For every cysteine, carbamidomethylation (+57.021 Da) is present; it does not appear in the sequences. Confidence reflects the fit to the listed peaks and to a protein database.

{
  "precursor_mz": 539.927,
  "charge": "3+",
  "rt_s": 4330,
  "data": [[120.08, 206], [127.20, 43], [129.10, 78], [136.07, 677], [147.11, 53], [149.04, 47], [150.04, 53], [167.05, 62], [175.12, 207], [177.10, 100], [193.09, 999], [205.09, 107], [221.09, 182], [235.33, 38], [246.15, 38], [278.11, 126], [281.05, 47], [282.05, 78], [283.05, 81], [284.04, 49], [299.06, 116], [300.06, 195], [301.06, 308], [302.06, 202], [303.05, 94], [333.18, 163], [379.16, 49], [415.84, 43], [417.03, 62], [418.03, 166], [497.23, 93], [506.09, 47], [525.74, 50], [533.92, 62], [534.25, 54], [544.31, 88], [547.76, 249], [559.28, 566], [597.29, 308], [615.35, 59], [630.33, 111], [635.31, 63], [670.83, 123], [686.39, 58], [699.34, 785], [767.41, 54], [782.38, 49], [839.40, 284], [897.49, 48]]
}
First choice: GYGFVTYRDPESAR [99%]
Mods: none
Formula: C72H104N20O23
Share of listed intensity explained: 65%
Cleavages seen: 9 of 13
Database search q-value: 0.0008
Observed mass: 1616.759 Da
Residues whose order the peaks leave open: G1-Y2, Y7-D9, P10-E11
Identified fragments: 193.09 [a2]; 699.34 [y12++]; 136.07 [immonium Y]; 559.28 [y5]; 597.29 [y10++]; 547.76 [y9++]; 175.12 [y1]; 120.08 [immonium F]; 221.09 [b2]; 333.18 [y3]; 278.11 [b3]; 670.83 [y11++]; 205.09 [int GF]; 177.10 [int GF-CO]; 497.23 [y8++]; 533.92 [precursor-H2O+++]; 534.25 [precursor-NH3+++]; 246.15 [y2]

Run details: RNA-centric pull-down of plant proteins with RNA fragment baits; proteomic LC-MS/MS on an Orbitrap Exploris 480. Experimental condition: organism: Nicotiana benthamiana. The proteins had been digested by trypsin. How were the spectra acquired? On Orbitrap Exploris 480, using HCD.